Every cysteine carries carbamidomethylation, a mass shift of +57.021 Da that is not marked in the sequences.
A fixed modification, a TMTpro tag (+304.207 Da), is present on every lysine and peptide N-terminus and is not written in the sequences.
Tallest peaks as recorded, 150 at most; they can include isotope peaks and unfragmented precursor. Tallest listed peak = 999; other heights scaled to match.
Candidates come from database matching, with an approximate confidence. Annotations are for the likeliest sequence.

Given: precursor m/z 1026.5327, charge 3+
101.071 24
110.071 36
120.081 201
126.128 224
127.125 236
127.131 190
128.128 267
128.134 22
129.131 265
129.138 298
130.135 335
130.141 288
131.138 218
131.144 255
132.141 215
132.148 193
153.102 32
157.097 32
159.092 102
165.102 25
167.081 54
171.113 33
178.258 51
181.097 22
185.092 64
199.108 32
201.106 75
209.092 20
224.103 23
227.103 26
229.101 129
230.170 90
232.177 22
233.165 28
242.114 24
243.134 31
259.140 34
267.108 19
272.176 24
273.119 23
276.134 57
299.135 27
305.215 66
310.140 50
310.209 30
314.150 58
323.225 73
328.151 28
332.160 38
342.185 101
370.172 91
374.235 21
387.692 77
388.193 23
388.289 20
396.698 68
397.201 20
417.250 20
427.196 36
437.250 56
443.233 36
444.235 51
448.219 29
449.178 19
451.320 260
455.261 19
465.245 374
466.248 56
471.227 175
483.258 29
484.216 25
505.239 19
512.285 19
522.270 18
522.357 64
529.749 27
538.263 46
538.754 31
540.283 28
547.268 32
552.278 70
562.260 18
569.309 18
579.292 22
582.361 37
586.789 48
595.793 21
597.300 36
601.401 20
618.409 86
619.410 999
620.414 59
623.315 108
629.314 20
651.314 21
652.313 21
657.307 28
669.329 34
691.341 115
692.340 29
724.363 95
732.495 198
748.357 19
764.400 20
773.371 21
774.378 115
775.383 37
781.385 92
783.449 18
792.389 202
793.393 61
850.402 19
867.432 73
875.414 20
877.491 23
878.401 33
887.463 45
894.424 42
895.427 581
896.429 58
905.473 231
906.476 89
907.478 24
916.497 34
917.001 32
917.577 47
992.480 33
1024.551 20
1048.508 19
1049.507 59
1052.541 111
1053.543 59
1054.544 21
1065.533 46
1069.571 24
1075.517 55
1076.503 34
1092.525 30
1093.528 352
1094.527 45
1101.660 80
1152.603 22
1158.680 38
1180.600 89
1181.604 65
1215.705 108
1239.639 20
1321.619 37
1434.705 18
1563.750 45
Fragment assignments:
mz,ion
451.32,y1
522.36,y2
619.41,y3
310.21,y3²⁺
732.50,y4
917.58,y6
1101.66,y8
1158.68,y9
1215.71,y10
465.25,b1
552.28,b2
623.32,b3
724.36,b4
781.39,b5
895.43,b6
992.48,b7
1093.53,b8
1321.62,b10
1434.71,b11
1563.75,b12
601.40,y3-H2O
878.40,b6-NH3
1075.52,b8-H2O
1076.50,b8-NH3
437.25,a1
867.43,a6
1065.53,a8
157.10,int. PS-CO
167.08,int. PS-H2O
171.11,int. IG
181.10,int. PT-H2O
185.09,int. PS
199.11,int. PT
201.11,int. PM-CO
224.10,int. GPS-H2O
229.10,int. PM
242.11,int. GPS
243.13,int. LE
273.12,int. TGN
299.14,int. GGPS
342.19,int. PML
370.17,int. TGNP
443.23,int. TPML
471.23,int. PMLE
483.26,int. PSGQL
540.28,int. PTPML
657.31,int. PMLEW
669.33,int. PTPMLE
101.07,Q immonium
159.09,W immonium
305.22,whole tag
126.13,reporter
127.13,reporter
127.13,reporter
128.13,reporter
128.13,reporter
129.13,reporter
129.14,reporter
130.14,reporter
130.14,reporter
131.14,reporter
131.14,reporter
132.14,reporter
132.15,reporter
466.25,b1 isotope
620.41,y3 isotope
896.43,b6 isotope
1094.53,b8 isotope
Peptide: CSATGNPTPMLEWIGGPSGQLPAK
Estimated probability: 90%
PTMs: only the fixed ones
Formula: C123[13C]14H219N31[15N]4O40S2
Calculated mass: 3076.5971 Da
Protein match: Basement membrane-specific heparan sulfate proteoglycan core protein (Hspg2, Q05793)
Location: 1886-1909
Taxon: Mus musculus
Observed mass: 3076.576 Da
Residues whose order the peaks leave open: P9-M10, W13-I14, P17-S18, G19-Q20

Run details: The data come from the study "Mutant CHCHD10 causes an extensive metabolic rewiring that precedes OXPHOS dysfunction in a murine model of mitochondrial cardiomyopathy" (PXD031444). Sample source (organism): Mus musculus. Conditions of this sample: material: heart. enzyme=trypsin. Mass spectrometer Orbitrap Fusion Lumos, fragmentation HCD.